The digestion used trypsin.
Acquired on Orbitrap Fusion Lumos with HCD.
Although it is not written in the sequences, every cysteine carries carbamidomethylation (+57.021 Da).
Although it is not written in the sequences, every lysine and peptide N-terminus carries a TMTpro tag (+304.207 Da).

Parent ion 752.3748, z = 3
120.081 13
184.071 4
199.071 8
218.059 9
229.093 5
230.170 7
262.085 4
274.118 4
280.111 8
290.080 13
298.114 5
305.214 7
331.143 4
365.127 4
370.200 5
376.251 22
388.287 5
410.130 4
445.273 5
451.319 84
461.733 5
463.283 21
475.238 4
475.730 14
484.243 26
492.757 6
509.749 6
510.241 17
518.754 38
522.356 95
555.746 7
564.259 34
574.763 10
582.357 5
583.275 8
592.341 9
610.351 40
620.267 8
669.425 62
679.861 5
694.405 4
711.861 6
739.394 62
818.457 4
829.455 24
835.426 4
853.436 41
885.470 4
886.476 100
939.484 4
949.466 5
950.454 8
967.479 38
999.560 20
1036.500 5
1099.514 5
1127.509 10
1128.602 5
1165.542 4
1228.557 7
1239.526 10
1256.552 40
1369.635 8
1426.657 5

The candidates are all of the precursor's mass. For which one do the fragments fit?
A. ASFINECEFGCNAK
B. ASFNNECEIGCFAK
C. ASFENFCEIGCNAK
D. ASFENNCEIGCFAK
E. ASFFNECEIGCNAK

The answer is ASFENNCEIGCFAK, option D. In terms of matched b and y ions, the counts are 6 for A, 15 for B, 7 for C, 17 for D and 6 for E.

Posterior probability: 99%
Matched peaks: 120.081 -> Imm-F | 218.059 -> internal GC | 229.093 -> internal NN | 262.085 -> internal CE-CO | 290.080 -> internal CE | 305.214 -> cleaved tag | 331.143 -> internal IGC | 365.127 -> internal GCF | 376.251 -> b1 | 445.273 -> b2-H2O | 451.319 -> y1 | 463.283 -> b2 | 522.356 -> y2 | 582.357 -> a3 | 592.341 -> b3-H2O | 610.351 -> b3 | 669.425 -> y3 | 739.394 -> b4 | 829.455 -> y4 | 835.426 -> b5-H2O | 853.436 -> b5 | 886.476 -> y5 | 939.484 -> a6 | 949.466 -> b6-H2O | 950.454 -> b6-NH3 | 967.479 -> b6 | 999.560 -> y6 | 1099.514 -> a7 | 1127.509 -> b7 | 1128.602 -> y7 | 1228.557 -> a8 | 1239.526 -> b8-NH3 | 1256.552 -> b8 | 1369.635 -> b9 | 1426.657 -> b10